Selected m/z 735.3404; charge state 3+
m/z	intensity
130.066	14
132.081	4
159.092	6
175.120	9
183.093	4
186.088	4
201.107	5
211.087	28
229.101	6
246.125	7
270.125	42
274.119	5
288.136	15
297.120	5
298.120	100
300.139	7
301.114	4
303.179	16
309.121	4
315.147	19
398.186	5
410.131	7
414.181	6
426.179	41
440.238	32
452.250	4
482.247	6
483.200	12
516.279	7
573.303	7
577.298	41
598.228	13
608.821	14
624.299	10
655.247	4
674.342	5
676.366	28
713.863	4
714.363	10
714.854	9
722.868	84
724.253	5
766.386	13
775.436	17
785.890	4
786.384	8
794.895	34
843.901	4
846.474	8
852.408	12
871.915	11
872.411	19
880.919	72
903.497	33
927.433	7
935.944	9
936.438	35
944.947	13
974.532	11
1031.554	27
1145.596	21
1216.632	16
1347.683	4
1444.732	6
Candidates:
1) (+42.01)-SWQGDGSPMANGAGAVVHHQR (99%)
Modified residues: acetylation on the N-terminus
Molecular formula: C92H138N32O30S
Theoretical neutral mass: 2202.9977 Da
Neutral mass: 2202.999 Da
Peak assignments: 175.120 (y1) | 303.179 (y2) | 440.238 (y3) | 577.298 (y4) | 676.366 (y5) | 775.436 (y6) | 846.474 (y7) | 903.497 (y8) | 452.250 (y8++) | 974.532 (y9) | 1031.554 (y10) | 516.279 (y10++) | 1145.596 (y11) | 573.303 (y11++) | 1216.632 (y12) | 608.821 (y12++) | 1347.683 (y13) | 674.342 (y13++) | 1444.732 (y14) | 722.868 (y14++) | 766.386 (y15++) | 794.895 (y16++) | 852.408 (y17++) | 880.919 (y18++) | 944.947 (y19++) | 785.890 (y16-H2O++) | 786.384 (y16-NH3++) | 843.901 (y17-NH3++) | 871.915 (y18-H2O++) | 872.411 (y18-NH3++) | 935.944 (y19-H2O++) | 936.438 (y19-NH3++) | 298.120 (b2-H2O) | 426.179 (b3-H2O) | 483.200 (b4-H2O) | 598.228 (b5-H2O) | 655.247 (b6-H2O) | 288.136 (a2) | 186.088 (internal QG) | 201.107 (internal PM-CO) | 229.101 (internal PM) | 300.139 (internal PMA) | 301.114 (internal QGD) | 315.147 (internal WQ) | 414.181 (internal PMAN) | 159.092 (Imm-W)

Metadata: Species: Homo sapiens. Digestion enzyme: trypsin. Fragmentation: HCD.